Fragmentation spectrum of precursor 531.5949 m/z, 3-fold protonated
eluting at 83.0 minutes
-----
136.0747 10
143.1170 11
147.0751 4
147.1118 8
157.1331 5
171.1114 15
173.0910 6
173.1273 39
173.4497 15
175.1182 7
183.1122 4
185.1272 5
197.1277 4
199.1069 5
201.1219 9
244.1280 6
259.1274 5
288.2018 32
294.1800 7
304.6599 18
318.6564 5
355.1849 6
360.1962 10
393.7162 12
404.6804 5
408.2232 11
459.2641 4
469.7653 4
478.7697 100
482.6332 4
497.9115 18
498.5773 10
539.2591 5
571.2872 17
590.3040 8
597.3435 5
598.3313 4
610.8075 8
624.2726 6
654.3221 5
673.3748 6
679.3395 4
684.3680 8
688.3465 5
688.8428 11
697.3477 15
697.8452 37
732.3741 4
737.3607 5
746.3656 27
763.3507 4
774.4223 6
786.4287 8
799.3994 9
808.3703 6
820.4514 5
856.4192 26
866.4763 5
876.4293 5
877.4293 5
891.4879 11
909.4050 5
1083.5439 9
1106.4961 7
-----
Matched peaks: imm. Y at 136.0747; y_1 at 147.1118; a_2 at 171.1114; b_2 at 199.1069; y_2 at 294.1800; y_3 at 408.2232; y_14^3+ at 497.9115; y_4 at 571.2872; y_11^2+ at 610.8075; b_7 at 624.2726; y_12^2+ at 654.3221; y_5 at 684.3680; y_13^2+ at 697.8452; b_8 at 737.3607; y_14^2+ at 746.3656; y_6 at 799.3994; y_7 at 856.4192; b_10 at 909.4050; y_10 at 1083.5439
Ranking: {"TPSSHGGIGDLYNFK": "99%"}
Theoretical neutral mass: 1591.7631 Da
Precursor error: -0.1 ppm
Precursor neutral mass: 1591.763 Da
Termini: one end was not made by the enzyme

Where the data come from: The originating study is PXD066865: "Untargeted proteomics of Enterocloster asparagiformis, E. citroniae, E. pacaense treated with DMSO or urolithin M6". Conditions of this sample: material: cell lysate; treatment: vehicle (DMSO); time: 4 h. Proteolytic enzyme: trypsin. Note that the instrument was Orbitrap Fusion.